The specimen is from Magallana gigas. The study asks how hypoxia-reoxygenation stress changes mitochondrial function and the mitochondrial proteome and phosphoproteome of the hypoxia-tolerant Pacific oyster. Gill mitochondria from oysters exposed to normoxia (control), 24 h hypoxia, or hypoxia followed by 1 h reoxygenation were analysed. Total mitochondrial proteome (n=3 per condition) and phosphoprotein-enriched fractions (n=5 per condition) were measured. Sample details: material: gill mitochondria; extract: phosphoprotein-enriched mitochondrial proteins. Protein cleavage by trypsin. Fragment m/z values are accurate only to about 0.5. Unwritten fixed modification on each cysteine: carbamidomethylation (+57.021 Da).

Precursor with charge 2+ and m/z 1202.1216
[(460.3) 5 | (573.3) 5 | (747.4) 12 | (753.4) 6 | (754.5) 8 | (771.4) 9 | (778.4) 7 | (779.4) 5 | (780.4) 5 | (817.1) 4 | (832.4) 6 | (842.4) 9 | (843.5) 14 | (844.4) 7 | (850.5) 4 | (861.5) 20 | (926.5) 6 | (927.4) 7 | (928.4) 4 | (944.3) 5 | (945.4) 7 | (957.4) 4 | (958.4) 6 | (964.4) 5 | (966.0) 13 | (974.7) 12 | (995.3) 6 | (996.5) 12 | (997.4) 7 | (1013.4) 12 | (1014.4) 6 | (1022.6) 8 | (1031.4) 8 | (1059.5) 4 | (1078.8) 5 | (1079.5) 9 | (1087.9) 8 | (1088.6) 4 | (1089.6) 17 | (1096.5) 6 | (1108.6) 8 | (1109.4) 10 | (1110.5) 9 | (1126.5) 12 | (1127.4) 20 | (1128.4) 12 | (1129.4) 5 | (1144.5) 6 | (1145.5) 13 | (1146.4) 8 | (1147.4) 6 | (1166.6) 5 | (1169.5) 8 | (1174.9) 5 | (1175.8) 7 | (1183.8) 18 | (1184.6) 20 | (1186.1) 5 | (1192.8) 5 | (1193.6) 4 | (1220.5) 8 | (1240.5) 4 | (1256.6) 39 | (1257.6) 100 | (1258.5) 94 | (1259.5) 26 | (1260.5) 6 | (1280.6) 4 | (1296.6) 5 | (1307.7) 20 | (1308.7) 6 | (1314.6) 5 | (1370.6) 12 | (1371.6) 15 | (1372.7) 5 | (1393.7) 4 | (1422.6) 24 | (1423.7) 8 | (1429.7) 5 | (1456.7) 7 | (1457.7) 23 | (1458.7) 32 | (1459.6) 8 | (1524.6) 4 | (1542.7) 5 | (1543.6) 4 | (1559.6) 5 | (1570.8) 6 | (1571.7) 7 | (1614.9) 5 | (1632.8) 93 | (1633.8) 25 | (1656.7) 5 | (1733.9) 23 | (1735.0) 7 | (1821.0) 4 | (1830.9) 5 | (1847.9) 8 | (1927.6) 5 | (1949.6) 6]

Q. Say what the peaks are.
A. 460.3: y4, 573.3: y5, 747.4: y7, 861.5: y8, 974.7: y9, 1089.6: y10, 1220.5: y11, 1307.7: y12, 1422.6: y13, 1632.8: y15, 817.1: y15(2+), 1733.9: y16, 1847.9: y17, 771.4: b7, 1096.5: b10, 1314.6: b12, 1429.7: b13, 1542.7: b14, 1656.7: b15, 843.5: y8-H2O, 957.4: y9-NH3, 966.0: y18-H2O(2+), 1022.6: y19-H2O(2+), 753.4: b7-H2O, 850.5: b8-H2O, 964.4: b9-NH3, 1079.5: b10-NH3, 1166.6: b11-NH3, 1296.6: b12-H2O, 1308.7: y12 M+1, 1423.7: y13 M+1, 1543.6: b14 M+1, 1633.8: y15 M+1, 1735.0: y16 M+1

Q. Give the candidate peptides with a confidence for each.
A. VEILTNTPIDSMDLNSSLATLR (0.99)

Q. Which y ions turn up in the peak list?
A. y4, y5, y7, y8, y9, y10, y11, y12, y13, y15, y16 and y17.

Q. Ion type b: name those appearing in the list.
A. b7, b10, b12, b13, b14 and b15.